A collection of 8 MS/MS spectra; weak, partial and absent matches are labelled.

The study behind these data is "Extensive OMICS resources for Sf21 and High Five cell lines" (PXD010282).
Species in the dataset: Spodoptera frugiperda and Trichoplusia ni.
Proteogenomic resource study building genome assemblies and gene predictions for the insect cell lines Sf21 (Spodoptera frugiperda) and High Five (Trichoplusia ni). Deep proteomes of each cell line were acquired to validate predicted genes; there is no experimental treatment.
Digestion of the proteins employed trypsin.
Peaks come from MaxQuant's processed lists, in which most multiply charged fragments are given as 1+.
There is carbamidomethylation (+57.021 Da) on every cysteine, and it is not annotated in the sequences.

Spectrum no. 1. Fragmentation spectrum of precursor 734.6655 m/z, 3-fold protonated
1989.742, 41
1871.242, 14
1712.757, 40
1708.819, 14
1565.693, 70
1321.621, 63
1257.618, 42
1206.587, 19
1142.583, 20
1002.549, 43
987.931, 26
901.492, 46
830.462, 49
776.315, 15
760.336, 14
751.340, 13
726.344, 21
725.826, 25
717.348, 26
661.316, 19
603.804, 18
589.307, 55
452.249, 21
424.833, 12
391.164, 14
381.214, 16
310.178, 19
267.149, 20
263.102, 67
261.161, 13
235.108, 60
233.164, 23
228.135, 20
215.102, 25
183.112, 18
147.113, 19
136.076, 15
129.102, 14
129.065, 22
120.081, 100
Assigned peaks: 120.081 [imm(F)]; 129.065 [b2]; 129.102 [y1-18]; 136.076 [imm(Y)]; 147.113 [y1]; 215.102 [internal VD]; 228.135 [b3]; 235.108 [internal AY]; 263.102 [internal DF]; 310.178 [y2]; 381.214 [y3]; 452.249 [y4]; 589.307 [y5]; 603.804 [y11^2]; 661.316 [y12^2]; 725.826 [y13^2]; 830.462 [y7]; 901.492 [y8]; 987.931 [y17^2]; 1002.549 [y9]; 1206.587 [y11]; 1257.618 [y12-64]; 1321.621 [y12]; 1565.693 [y14]; 1712.757 [y15]
Best match: GAVDFFDEN[+0.9840]GM[+15.9949]TALQHAAYK [high]
Chemical formula: C97H140N24O33S
Calculated mass: 2200.9735 Da
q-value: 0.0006
Source protein: Ankyrin repeat and MYND domain-containing protein 2 (LOC113491766, A0A7E5V8W6)
Protein's organism: Trichoplusia ni

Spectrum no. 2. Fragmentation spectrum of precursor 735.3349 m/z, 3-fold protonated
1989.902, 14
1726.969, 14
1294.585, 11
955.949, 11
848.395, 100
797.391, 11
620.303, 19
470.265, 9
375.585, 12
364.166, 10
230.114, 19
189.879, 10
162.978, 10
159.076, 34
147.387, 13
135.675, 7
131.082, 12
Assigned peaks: 131.082 [a2]; 159.076 [b2]; 230.114 [b3]; 620.303 [y6]; 848.395 [y8]
Best match: SAATQSPGHGSVQM[+15.9949]PMSAEASR selected as M+1 [low]; alternatively SAATQSP[+15.9949]GHGSVQMPMSAEASR selected as M+1 [very low]
Too few site-determining ions to place the modification firmly.

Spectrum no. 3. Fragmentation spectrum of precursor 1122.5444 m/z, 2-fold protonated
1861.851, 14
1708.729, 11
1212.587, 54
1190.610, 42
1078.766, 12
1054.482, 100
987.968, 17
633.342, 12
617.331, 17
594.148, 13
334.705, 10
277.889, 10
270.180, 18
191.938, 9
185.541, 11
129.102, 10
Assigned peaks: 129.102 [a2]; 270.180 [b3]; 617.331 [y5]; 987.968 [y18^2]; 1054.482 [b11]; 1190.610 [y10]; 1861.851 [y17]
Best match: VGIIGGSGFEDPSLFENQVEK and a sodium ion in place of a proton (+21.982 Da), position not fixed by the fragments [low]

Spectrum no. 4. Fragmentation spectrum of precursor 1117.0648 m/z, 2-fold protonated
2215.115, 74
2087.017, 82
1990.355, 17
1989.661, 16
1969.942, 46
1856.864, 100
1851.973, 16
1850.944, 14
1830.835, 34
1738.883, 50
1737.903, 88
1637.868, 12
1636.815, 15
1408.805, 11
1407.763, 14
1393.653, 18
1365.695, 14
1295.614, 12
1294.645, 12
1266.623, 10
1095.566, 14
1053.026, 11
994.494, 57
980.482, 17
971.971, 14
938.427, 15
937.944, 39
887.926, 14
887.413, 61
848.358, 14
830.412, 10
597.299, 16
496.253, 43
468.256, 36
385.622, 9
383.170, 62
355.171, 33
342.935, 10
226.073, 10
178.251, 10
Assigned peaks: 355.171 [a4]; 383.170 [b4]; 468.256 [a5]; 496.253 [b5]; 597.299 [b6]; 848.358 [b9]; 887.413 [b17^2]; 937.944 [b18^2]; 994.494 [b19^2]; 1393.653 [b14]; 1636.815 [y15]; 1737.903 [y16]; 1850.944 [y17]; 1856.864 [b18-18]; 1969.942 [b19-18]; 2087.017 [b20]
Best match: TGSHITGGDLYGLVHENTLVK, carrying a sodium ion in place of a proton (+21.982 Da) at an undetermined site [low]

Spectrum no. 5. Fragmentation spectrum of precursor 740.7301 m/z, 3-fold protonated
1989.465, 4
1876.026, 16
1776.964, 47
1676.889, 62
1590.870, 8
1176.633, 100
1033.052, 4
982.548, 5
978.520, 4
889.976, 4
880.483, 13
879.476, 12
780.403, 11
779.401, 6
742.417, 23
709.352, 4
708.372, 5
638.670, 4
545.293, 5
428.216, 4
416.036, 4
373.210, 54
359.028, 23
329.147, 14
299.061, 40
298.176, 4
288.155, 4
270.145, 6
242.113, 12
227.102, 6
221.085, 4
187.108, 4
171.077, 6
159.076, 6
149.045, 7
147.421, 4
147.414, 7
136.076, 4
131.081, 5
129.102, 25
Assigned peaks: 129.102 [y1-18]; 131.081 [a2]; 136.076 [imm(Y)]; 159.076 [b2]; 187.108 [y3^2]; 242.113 [b3-18]; 270.145 [internal TAP]; 288.155 [internal TSV]; 298.176 [internal PTV]; 329.147 [b4-18]; 373.210 [y3]; 428.216 [b5-18]; 545.293 [b6]; 779.401 [y7]; 879.476 [y17-17^2]; 1776.964 [b18]
Best match: ASTSVVSN[+0.9840]GLKPTVVAYTAPEK [low]

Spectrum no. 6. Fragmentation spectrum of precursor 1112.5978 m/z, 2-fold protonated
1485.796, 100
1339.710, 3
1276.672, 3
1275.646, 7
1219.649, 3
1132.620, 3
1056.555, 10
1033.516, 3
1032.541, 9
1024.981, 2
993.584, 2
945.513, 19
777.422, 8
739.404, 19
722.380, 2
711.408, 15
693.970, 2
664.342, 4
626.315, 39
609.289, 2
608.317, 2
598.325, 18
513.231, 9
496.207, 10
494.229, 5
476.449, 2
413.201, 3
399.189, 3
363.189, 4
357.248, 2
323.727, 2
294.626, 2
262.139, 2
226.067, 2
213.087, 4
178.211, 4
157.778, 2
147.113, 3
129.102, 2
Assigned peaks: 129.102 [y1-18]; 147.113 [y1]; 213.087 [internal PN[+0.9840]]; 262.139 [y2]; 363.189 [y3]; 399.189 [internal PN[+0.9840]SV]; 413.201 [b4]; 494.229 [y4]; 513.231 [internal PN[+0.9840]SVN]; 598.325 [a6]; 609.289 [b6-17]; 626.315 [b6]; 664.342 [y6]; 711.408 [a7]; 722.380 [b7-17]; 739.404 [b7]; 777.422 [y7]; 945.513 [y9]; 1032.541 [y10]; 1275.646 [y13]; 1485.796 [y15]
Best match: IPN[+0.9840]SVNIPLGSVSPALGLMTDK [fairly high]; alternatively IPNSVN[+0.9840]IPLGSVSPALGLMTDK [very low]
Too few site-determining ions to place the modification firmly.
Chemical formula: C98H166N24O32S
Calculated mass: 2223.1821 Da
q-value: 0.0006
Source protein: Thiosulfate sulfurtransferase, mitochondrial (LOC113500775, A0A7E5W9V7)
Protein's organism: Trichoplusia ni

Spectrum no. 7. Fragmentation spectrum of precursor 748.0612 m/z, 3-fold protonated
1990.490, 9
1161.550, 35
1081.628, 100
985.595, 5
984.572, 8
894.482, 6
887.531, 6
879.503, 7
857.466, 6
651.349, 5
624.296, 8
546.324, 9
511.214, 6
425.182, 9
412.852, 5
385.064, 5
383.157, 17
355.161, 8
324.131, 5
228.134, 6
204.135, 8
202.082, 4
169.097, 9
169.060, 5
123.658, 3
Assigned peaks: 169.060 [b2]; 204.135 [y2]; 228.134 [internal VQ]; 324.131 [internal HAD]; 355.161 [a4]; 383.157 [b4]; 511.214 [b5]; 546.324 [y6]; 624.296 [b6]; 857.466 [y17-18^2]; 887.531 [y9]; 984.572 [y10]; 1081.628 [y11]; 1161.550 [b11]
Best match: AN[-17.0265]DVQLLTHADPPDLLSIAAGK [low]

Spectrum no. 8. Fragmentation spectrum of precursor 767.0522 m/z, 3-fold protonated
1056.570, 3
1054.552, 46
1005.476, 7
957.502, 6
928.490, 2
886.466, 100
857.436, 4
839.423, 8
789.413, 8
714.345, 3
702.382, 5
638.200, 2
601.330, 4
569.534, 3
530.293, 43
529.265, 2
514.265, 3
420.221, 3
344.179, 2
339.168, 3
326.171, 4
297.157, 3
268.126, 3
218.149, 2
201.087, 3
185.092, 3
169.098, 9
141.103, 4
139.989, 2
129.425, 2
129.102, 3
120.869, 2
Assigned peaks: 129.102 [y1-18]; 141.103 [internal PA-28]; 169.098 [internal PA]; 185.092 [internal PS]; 201.087 [internal AE]; 297.157 [internal PAQ]; 326.171 [b3-18]; 344.179 [b3]; 420.221 [b8-18^2]; 529.265 [b10^2]; 530.293 [y5]; 601.330 [y6]; 702.382 [y7]; 789.413 [y8]; 839.423 [b8-18]; 857.436 [b8]; 886.466 [y9]; 928.490 [b9]; 957.502 [y10]; 1054.552 [y11]
Best match: ETIAKN[+0.9840]AQAESTPAPSTAPAQSK [medium]; alternatively ETIAKNAQ[+0.9840]AESTPAPSTAPAQSK [very low]
Too few site-determining ions to place the modification firmly.
Source protein: Calcyclin-binding protein (LOC113492383, A0A7E5VBK1)
Protein's organism: Trichoplusia ni